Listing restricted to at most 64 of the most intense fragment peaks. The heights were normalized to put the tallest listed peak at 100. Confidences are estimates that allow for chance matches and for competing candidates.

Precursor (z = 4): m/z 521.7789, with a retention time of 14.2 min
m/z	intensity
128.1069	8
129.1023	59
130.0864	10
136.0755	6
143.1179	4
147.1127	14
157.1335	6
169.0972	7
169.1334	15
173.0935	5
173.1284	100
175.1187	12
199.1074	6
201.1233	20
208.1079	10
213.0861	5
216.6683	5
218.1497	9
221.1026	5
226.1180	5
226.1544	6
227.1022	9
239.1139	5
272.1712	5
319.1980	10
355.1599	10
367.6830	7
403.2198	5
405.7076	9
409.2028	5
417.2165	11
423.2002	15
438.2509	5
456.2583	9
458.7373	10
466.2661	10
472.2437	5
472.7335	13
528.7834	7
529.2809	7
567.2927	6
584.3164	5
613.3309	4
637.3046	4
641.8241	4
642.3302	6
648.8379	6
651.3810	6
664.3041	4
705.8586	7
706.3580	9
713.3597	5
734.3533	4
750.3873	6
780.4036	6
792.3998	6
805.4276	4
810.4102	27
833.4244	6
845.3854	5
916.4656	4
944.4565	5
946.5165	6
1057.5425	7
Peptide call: TVQPVHDREVLPEQHTAK (confidence 99%)
Chemical formula: C90H146N28O29; Theoretical neutral mass: 2083.0811 Da; Precursor mass error: +2.6 ppm; Explained intensity: 59%; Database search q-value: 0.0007; Order taken from the database: T1-V2, Q3-V5, H6-L11
Assignments:
- 147.1127: y1 +K
- 218.1497: y2 +A
- 319.1980: y3 +T
- 456.2583: y4 +H
- 584.3164: y5 +Q
- 713.3597: y6 +E
- 810.4102: y7 +P
- 405.7076: y7^2
- 780.4036: y13^2
- 201.1233: b2 +TV
- 129.1023: y1-18
- 130.0864: y1-17
- 438.2509: y4-18
- 567.2927: y5-17
- 792.3998: y7-18
- 916.4656: b8-17
- 458.7373: b8-17^2
- 173.1284: a2
- 173.0935: internal-TA
- 199.1074: internal-PE-28
- 221.1026: internal-HT-18
- 226.1180: internal-QP
- 227.1022: internal-PE
- 239.1139: internal-HT
- 355.1599: internal-PEQ
- 664.3041: internal-PEQHTA
- 734.3533: internal-PVHDRE

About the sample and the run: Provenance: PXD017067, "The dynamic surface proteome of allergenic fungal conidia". Conditions of this sample: organism: Alternaria alternata; material: resting conidia. Cleaved with trypsin. Measured on Q Exactive.